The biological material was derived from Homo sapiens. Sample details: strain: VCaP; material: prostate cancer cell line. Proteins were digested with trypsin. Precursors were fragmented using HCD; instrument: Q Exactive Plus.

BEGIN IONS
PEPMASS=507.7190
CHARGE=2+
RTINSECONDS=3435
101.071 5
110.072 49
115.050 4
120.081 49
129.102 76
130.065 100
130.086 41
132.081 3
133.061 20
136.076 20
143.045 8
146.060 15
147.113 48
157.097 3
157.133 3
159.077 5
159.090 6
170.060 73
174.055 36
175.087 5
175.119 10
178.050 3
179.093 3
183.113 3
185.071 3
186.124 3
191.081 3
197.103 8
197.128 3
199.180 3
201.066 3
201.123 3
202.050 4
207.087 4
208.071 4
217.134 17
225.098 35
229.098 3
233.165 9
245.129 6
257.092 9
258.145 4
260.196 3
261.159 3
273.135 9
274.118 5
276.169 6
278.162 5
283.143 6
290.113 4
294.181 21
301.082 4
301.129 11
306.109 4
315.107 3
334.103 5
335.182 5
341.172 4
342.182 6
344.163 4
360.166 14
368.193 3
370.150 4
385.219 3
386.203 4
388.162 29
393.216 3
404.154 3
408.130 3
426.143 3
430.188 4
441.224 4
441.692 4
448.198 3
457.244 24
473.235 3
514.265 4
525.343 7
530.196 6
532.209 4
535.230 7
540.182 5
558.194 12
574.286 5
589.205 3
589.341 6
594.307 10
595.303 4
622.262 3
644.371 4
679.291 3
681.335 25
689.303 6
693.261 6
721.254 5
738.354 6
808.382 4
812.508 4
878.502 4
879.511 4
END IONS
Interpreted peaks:
| m/z | ion |
|---|---|
| 147.113 | y1 |
| 294.181 | y2 |
| 457.244 | y3 |
| 594.307 | y4 |
| 681.335 | y5 |
| 341.172 | y5^2 |
| 334.103 | b2 |
| 558.194 | b4 |
| 721.254 | b5 |
| 129.102 | y1-H2O |
| 130.086 | y1-NH3 |
| 276.169 | y2-H2O |
| 441.692 | y6-NH3^2 |
| 540.182 | b4-H2O |
| 306.109 | a2 |
| 530.196 | a4 |
| 693.261 | a5 |
| 370.150 | int SHY-H2O |
| 388.162 | int SHY |
| 448.198 | int HYF |
| 535.230 | int SHYF |
| 110.072 | Imm-H |
| 120.081 | Imm-F |
| 136.076 | Imm-Y |
| 159.090 | Imm-W |
Candidate peptides: {"DW[+31.9898]SHYFK": "90%"}
Error: -0.8 ppm
Bond coverage: 5 of 6
Source protein: Keratin, type I cytoskeletal 18 (KRT18, P05783)